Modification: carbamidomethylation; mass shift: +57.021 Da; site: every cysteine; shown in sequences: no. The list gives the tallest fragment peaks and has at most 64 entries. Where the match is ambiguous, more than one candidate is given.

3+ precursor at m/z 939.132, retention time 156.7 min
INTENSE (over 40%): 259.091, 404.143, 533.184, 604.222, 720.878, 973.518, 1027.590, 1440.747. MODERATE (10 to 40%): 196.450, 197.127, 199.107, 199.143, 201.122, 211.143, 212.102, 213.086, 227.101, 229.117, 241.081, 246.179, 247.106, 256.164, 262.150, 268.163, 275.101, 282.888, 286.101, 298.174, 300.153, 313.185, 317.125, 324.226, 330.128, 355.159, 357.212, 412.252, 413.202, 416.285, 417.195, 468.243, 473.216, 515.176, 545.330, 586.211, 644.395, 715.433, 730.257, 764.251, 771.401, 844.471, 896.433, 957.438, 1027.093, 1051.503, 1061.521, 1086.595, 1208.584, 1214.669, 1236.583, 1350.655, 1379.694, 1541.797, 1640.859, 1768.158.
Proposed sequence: (-17.03)-QYEEACGVGVVVTPEQIEEAVEAVVK, very high
Mods: cyclisation to pyroglutamate on the N-terminus
Formula: C123H195N29O44S
Monoisotopic mass: 2814.3633 Da
Matched intensity: 64%
Protein: Glutamine--tRNA ligase (QARS1, A0A671WX03)
Protein positions: 105-130
Taxon: Sparus aurata
Order taken from the database: Q1-Y2, G7-V11, P14-Q16, A23-V24, V25-K26
Labelled peaks: 199.107 [int. TP] | 199.143 [int. VV] | 201.122 [int. VT] | 227.101 [int. PE] | 229.117 [int. VE] | 241.081 [int. EE-H2O] | 246.179 [y2] | 247.106 [a2] | 256.164 [int. VGV] | 259.091 [int. EE] | 275.101 [b2] | 298.174 [int. VTP] | 300.153 [int. EAV] | 313.185 [int. GVGV] | 317.125 [int. CGV] | 330.128 [int. EEA] | 355.159 [int. PEQ] | 404.143 [b3] | 416.285 [y4] | 468.243 [int. PEQI] | 515.176 [b4-H2O] | 533.184 [b4] | 545.330 [y5] | 586.211 [b5-H2O] | 604.222 [b5] | 644.395 [y6] | 715.433 [y7] | 720.878 [y13^2] | 764.251 [b6] | 771.401 [y14^2] | 844.471 [y8] | 973.518 [y9] | 1086.595 [y10] | 1440.747 [y13] | 1541.797 [y14] | 1640.859 [y15]

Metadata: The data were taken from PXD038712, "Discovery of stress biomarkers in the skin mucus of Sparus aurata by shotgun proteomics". Sample species: Sparus aurata. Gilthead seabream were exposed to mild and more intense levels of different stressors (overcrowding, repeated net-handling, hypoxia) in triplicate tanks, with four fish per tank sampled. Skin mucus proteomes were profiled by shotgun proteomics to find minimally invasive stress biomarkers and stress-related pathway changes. Conditions of this sample: material: skin mucus; treatment: hypoxia. enzyme=trypsin. Spectra were acquired on Q Exactive.